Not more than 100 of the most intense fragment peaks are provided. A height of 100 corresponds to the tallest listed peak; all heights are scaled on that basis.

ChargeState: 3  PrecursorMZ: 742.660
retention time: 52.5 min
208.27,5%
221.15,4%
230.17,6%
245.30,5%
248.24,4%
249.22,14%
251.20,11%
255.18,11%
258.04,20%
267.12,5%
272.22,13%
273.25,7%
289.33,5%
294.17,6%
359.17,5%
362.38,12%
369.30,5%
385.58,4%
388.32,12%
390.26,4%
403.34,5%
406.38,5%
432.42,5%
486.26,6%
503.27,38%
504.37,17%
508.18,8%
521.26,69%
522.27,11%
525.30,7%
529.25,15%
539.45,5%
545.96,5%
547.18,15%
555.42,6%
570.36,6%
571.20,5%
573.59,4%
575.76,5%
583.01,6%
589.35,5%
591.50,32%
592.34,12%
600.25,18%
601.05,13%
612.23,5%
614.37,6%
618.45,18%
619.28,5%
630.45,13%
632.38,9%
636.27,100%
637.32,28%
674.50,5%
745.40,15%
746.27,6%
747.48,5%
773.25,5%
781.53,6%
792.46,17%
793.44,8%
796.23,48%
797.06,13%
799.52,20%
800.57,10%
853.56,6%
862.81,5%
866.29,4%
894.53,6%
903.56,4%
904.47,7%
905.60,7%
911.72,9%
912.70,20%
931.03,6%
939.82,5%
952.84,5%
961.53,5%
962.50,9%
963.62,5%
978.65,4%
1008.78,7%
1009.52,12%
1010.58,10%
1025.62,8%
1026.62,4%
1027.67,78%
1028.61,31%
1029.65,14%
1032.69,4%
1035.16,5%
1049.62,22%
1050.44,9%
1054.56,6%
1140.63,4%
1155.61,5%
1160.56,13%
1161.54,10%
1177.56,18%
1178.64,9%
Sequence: (itraq8)-TDDYLDQPC(cam)C(cam)ETINR plus a sodium ion in place of a proton (+21.982 Da), site not determined
P(correct): 90%
Measured neutral mass: 2224.958 Da
Matched peaks: 272.22: y2-NH3 | 289.33: y2 | 406.38: b1 | 503.27: y4 | 504.37: y4+i | 521.26: b2 | 522.27: b2+i | 614.37: y5-H2O | 618.45: b3-H2O | 619.28: b3-H2O+i | 632.38: y5 | 636.27: b3 | 637.32: b3+i | 792.46: y6 | 793.44: y6+i | 796.23: y12(2+) | 799.52: b4 | 800.57: b4+i | 894.53: b5-H2O | 912.70: b5 or b12(2+) | 1049.62: b6 or y8 | 1160.56: y9-NH3 or b7-NH3 | 1177.56: y9 or b7

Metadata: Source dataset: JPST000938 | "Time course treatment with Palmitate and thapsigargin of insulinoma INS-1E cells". Species sampled: Rattus rattus. Proteolysis was carried out with trypsin. Instrument used: LTQ Orbitrap Velos. Fragmentation used: CID. Low-resolution MS/MS; allow 0.5 m/z on fragment masses.